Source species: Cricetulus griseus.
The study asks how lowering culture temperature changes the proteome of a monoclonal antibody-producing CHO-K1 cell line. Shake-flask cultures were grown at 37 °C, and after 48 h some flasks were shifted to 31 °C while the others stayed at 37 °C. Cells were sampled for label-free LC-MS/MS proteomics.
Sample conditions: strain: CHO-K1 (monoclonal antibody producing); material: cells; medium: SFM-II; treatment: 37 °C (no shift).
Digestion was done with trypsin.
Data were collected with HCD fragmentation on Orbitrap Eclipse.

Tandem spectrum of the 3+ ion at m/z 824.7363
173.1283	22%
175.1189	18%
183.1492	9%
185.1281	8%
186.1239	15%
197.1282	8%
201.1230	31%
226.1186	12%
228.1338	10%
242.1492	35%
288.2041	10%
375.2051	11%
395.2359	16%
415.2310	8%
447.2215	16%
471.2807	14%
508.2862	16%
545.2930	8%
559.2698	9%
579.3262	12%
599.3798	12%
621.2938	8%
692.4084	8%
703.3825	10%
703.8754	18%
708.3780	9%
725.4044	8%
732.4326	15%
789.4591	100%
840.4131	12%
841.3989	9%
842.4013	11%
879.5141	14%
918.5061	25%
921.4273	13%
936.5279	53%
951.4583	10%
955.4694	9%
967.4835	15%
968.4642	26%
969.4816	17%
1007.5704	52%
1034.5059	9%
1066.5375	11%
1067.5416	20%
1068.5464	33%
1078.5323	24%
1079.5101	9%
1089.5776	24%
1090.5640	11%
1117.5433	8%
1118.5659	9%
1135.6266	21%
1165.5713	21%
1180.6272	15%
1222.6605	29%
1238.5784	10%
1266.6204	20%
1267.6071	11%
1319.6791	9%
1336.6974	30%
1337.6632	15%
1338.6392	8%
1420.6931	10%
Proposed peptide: LQLEYC[Carbamidomethyl]NLTATSC[Carbamidomethyl]EPLASVFR
Confidence: 0.99
Mods: carbamidomethylation on C6 and carbamidomethylation on C13; Molecular formula: C107H170N28O35S2; Error: +1.9 ppm; Matched intensity: 32%; Bond coverage: 13 of 20; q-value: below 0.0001; Taxon: Cricetulus griseus; Neutral mass: 2471.187 Da; Residues the ladder does not order: L1-Q2, L3-N7, S18-F20
Identified fragments:
ion	m/z
y_1	175.1189
b_2	242.1492
y_7++	395.2359
y_4	508.2862
y_5	579.3262
y_6	692.4084
y_7	789.4591
y_8	918.5061
b_7	921.4273
b_8	1034.5059
y_9	1078.5323
b_9-H2O	1117.5433
y_10	1165.5713
y_11	1266.6204
y_12	1337.6632
y_13-H2O	1420.6931
Probable second peptide in the scan: SLINSQAGFVTMILR (2+, m/z 825.45): b_2 201.1230, y_2 288.2041, y_7 879.5141, y_9 1007.5704, y_10 1135.6266, y_11 1222.6605